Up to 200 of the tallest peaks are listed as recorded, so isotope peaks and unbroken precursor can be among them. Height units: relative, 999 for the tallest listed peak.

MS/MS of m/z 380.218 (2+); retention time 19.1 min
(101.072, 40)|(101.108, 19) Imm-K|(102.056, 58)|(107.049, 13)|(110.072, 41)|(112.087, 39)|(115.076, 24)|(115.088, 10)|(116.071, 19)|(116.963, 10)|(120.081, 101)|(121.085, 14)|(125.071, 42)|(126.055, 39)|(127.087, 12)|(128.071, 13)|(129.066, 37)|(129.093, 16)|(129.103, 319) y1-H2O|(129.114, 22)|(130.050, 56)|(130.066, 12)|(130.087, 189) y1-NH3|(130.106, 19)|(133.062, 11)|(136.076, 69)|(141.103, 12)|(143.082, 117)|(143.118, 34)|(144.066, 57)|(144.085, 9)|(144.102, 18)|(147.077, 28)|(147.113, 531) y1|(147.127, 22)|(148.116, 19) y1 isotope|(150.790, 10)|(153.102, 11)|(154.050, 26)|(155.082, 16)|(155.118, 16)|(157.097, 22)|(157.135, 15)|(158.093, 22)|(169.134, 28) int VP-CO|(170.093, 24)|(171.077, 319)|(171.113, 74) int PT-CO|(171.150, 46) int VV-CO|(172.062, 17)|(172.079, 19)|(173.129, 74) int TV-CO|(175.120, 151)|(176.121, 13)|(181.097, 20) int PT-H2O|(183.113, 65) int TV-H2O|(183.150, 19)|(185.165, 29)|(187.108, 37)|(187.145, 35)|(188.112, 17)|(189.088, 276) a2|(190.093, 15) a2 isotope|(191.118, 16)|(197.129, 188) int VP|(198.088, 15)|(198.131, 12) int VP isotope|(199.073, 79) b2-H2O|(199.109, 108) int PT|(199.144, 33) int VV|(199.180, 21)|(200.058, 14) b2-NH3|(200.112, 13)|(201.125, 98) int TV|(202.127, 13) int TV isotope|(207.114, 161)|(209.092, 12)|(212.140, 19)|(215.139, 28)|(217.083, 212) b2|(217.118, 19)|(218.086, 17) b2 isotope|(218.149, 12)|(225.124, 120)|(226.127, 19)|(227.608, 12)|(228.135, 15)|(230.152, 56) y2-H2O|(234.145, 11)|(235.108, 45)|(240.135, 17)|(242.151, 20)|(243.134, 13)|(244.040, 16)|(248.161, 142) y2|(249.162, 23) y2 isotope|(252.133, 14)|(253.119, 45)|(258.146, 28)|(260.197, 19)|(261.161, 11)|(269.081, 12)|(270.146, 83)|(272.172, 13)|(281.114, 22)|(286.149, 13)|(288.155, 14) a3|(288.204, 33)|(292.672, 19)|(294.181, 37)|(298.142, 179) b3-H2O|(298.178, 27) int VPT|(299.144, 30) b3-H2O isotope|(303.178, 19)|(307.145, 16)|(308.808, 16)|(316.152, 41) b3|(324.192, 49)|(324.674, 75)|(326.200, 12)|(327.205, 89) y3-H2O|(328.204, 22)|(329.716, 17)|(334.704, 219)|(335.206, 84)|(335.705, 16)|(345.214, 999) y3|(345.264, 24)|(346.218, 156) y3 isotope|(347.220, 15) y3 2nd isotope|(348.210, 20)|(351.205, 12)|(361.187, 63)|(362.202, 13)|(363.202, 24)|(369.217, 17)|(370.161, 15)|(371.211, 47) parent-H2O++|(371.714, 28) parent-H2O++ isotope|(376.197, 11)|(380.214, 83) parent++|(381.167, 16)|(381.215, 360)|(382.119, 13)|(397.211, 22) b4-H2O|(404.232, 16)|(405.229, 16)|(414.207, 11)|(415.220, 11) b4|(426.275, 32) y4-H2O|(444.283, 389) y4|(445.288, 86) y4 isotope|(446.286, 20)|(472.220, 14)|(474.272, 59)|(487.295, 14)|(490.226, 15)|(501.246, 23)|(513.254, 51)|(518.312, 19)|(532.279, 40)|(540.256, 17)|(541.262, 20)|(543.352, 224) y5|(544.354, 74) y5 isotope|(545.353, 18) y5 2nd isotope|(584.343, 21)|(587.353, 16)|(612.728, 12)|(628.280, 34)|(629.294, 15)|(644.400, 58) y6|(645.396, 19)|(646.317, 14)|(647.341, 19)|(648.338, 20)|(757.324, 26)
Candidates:
  N[Deamidated]TVVPTK - 99%
Modified residues: deamidation on N1; Backbone bonds with an ion: 6 of 6; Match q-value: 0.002; Source protein: Endoplasmic reticulum chaperone BiP (HSPA5, P11021); Residues: 440-446; Taxon: Homo sapiens

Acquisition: The sample was obtained from Homo sapiens. Recorded for this sample: strain: U-2 OS; material: cells. The proteins underwent trypsin digestion. Spectra were acquired by HCD fragmentation; the instrument was Q Exactive HF.